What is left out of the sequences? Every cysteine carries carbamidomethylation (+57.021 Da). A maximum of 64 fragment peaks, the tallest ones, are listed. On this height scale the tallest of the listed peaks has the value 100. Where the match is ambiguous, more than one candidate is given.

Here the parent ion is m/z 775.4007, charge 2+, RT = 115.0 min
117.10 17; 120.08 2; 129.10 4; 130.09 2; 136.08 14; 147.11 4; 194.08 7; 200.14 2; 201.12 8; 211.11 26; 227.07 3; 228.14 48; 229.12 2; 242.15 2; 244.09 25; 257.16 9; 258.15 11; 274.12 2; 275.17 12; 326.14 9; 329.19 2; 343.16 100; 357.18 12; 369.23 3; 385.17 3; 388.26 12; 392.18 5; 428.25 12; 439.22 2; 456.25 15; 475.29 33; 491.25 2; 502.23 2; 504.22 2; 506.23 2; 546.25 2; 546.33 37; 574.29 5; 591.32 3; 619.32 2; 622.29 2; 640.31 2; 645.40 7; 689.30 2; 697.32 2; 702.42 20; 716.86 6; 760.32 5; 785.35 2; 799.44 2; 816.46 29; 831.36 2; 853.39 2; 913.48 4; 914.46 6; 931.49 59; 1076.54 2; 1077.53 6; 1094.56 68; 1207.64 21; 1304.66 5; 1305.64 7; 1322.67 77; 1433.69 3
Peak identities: 129.10 = y1-H2O+, 130.09 = y1-NH3+, 136.08 = Y immonium, 147.11 = y1+, 200.14 = a2+, 201.12 = internal SL, 211.11 = b2-NH3+, 228.14 = b2+, 229.12 = internal DL, 242.15 = internal LQ, 244.09 = internal QD, 257.16 = y2-H2O+, 258.15 = y2-NH3+, 275.17 = y2+, 326.14 = b3-NH3+, 343.16 = b3+, 357.18 = internal QDL, 388.26 = y3+, 392.18 = internal DLY, 428.25 = a4+, 439.22 = b4-NH3+, 456.25 = b4+, 475.29 = y4+, 506.23 = internal LYDN, 546.33 = y5+, 591.32 = a5+, 619.32 = b5+, 645.40 = y6+, 702.42 = y7+, 716.86 = y13-H2O++, 799.44 = y8-NH3+, 816.46 = y8+, 831.36 = b7-NH3+, 913.48 = y9-H2O+, 914.46 = y9-NH3+, 931.49 = y9+, 1076.54 = y10-H2O+, 1077.53 = y10-NH3+, 1094.56 = y10+, 1207.64 = y11+, 1304.66 = y12-H2O+, 1305.64 = y12-NH3+, 1322.67 = y12+, 1433.69 = y13-NH3+
Best match: VQDLYDNGVASLQK [fairly confident, 90%]
Modifications: none
Chemical formula: C67H108N18O24
Calculated mass: 1548.7784 Da
Precursor error: +5.5 ppm
Share of listed intensity explained: 91%
Bond coverage: 12 of 13
Organism: Helicobacter pylori
Order not shown by the fragments: V1-Q2

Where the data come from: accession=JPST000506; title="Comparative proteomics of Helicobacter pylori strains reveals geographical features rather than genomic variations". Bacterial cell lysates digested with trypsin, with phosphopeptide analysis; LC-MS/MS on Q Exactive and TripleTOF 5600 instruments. Enzymatic digestion was performed using trypsin.